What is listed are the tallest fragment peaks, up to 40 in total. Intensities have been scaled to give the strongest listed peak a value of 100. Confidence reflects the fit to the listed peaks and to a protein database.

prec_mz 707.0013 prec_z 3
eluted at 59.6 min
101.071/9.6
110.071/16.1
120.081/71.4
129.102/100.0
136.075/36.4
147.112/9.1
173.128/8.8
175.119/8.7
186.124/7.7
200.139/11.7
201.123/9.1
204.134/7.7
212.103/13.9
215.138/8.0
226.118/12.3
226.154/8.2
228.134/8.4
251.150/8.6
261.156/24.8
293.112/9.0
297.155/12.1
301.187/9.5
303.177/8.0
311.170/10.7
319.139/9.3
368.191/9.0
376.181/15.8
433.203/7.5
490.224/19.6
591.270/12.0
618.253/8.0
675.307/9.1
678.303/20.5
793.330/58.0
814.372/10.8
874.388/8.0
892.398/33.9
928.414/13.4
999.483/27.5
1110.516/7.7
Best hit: LSGDGMGPVNISVVN[+0.9840]STGGN[+0.9840]GGK - near certain
Mods: deamidation on N15 and deamidation on N20
Formula: C86H143N25O35S
Theoretical neutral mass: 2117.9899 Da
Matched intensity: 57%
Bonds covered: 14 of 22
From protein: Keratin, type II cytoskeletal 7 (Krt7, Q9DCV7)
Measured neutral mass: 2117.982 Da
Residues the ladder does not order: L1-S2, G3-G7, P8-V9, I11-V13
Ions assigned:
mz,ion
129.102,y1-H2O
793.330,y9
892.398,y10
261.156,y3
678.303,y8
490.224,y6
376.181,y4
928.414,b10
591.270,y7
814.372,b9
311.170,internal PVN
147.112,y1
201.123,b2
368.191,internal GPVN
173.128,a2
618.253,b7
874.388,y10-H2O
204.134,y2
1110.516,b12-H2O
186.124,y2-H2O
433.203,y5

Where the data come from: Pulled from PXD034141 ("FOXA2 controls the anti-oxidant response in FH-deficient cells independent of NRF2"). Sampled organism(s): Mus musculus. The sample: strain: Fh1fl/fl cell line; material: cells; genotype: wild type (Fh1 floxed); time: 48 hours culture; extract: RIME immunoprecipitation, on-bead tryptic digest. Proteolysis: trypsin. MS2 spectra: HCD, acquired on Q Exactive HF.